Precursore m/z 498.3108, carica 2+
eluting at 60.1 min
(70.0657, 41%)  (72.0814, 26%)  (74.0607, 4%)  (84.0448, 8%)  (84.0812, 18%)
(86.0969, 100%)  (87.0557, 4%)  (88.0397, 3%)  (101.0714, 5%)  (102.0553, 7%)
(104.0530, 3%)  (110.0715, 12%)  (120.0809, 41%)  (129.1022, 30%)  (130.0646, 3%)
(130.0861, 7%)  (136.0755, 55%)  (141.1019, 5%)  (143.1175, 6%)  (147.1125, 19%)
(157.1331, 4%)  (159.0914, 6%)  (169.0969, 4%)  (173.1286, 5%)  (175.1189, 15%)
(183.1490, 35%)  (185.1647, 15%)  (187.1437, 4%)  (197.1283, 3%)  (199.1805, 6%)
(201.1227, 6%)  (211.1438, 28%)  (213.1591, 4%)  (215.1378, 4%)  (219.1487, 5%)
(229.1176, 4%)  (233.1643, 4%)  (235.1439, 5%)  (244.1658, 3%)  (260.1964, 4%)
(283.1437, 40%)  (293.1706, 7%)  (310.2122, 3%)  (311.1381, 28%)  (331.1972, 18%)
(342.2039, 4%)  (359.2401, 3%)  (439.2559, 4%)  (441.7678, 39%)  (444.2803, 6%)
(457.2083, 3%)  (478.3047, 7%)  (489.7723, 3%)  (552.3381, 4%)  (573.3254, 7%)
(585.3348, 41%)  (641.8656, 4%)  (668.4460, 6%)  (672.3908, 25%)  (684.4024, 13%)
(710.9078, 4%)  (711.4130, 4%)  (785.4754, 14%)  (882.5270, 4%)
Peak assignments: {"147.1125": "y1 +K", "331.1972": "y3 +PS", "444.2803": "y4 +L", "573.3254": "y5 +E", "672.3908": "y6 +V", "785.4754": "y7 +I", "882.5270": "y8 +P", "441.7678": "y8++", "211.1438": "b2 +LP", "552.3381": "b5 +IVE", "129.1022": "y1-H2O", "130.0861": "y1-NH3", "183.1490": "a2", "185.1647": "IV-CO internal", "201.1227": "VE-CO internal", "213.1591": "IV internal", "229.1176": "VE internal", "310.2122": "PIV internal", "342.2039": "IVE internal", "439.2559": "PIVE internal", "70.0657": "imm P", "72.0814": "imm V", "84.0448": "imm E-H2O", "84.0812": "imm K-NH3", "86.0969": "imm L/I", "102.0553": "imm E"}
Candidates: {"LPIVELPSK": "99%"}
Chemical formula: C47H82N10O13
Taxon: Nasonia vitripennis
Order not fixed by the main ion series: P7-S8

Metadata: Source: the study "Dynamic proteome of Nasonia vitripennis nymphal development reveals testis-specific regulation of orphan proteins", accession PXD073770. The sample analysed here came from Nasonia vitripennis. Proteolysis: trypsin. Mass spectrometer used: Q Exactive HF.